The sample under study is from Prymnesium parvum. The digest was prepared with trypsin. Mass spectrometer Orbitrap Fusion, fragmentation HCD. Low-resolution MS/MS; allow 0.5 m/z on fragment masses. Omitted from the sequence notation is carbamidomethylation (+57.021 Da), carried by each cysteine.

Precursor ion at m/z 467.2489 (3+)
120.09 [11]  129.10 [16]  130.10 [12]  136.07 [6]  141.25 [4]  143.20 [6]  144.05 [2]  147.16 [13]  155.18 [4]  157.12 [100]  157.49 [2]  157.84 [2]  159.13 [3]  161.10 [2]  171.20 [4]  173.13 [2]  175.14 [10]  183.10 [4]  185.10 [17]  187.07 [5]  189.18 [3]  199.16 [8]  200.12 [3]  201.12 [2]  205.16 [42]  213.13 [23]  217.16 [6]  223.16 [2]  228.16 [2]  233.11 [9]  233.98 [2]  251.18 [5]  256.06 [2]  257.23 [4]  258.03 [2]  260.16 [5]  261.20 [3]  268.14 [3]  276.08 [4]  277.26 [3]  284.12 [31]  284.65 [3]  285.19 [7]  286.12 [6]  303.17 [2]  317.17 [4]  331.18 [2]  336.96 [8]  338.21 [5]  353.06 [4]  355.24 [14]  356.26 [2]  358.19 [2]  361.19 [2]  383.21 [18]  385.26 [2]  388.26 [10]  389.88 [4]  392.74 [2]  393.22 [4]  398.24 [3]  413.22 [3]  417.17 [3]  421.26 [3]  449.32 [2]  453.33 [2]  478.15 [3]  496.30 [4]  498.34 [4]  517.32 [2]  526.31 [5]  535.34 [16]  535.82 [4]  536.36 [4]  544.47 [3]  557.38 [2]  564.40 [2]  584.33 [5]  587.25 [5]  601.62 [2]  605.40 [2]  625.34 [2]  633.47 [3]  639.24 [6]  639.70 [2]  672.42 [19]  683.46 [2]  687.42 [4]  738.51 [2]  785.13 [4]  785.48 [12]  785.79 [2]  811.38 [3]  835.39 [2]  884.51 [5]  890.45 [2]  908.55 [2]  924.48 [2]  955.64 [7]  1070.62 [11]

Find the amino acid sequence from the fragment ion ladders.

The neutral mass is 1398.725 Da for the 3+ precursor at m/z 467.2489.

y ladder, starting at 19.018 for water plus a proton, read from the C-terminus:
y1 147.16: +128.14 = K/Q
y2 260.16: +113.00 = L/I
y3 317.17: +57.01 = G
y4 388.26: +71.09 = A
y5 535.34: +147.08 = F
y6 672.42: +137.08 = H
y7 785.48: +113.06 = L/I
y8 884.51: +99.03 = V
y9 955.64: +71.13 = A
y10 1070.62: +114.98 = D
Subtract the last y ion from the whole peptide (MH+): 329.11 = a stretch that the mass alone does not identify

Combined: {329.11}DAVLHFAGL(K/Q). These steps give only the mass of each gap. L = Leu or Ile.

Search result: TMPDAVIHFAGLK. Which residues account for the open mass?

Gap 329.11 -> TMP (329.141)
Whole peptide: calculated 1398.733 Da, measured 1398.725.

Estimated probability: 0.99
Assignments:
- a2, 205.16
- y6, 672.42
- y5, 535.34
- y1-18, 129.10
- y1, 147.16
- y7, 785.48
- immonium F, 120.09
- y10, 1070.62
- y4, 388.26
- b2, 233.11
- y9, 955.64
- y8, 884.51
- y11(2+), 584.33
- y2, 260.16
- y3, 317.17
- y7(2+), 393.22
- y10(2+), 535.82
- y5-18, 517.32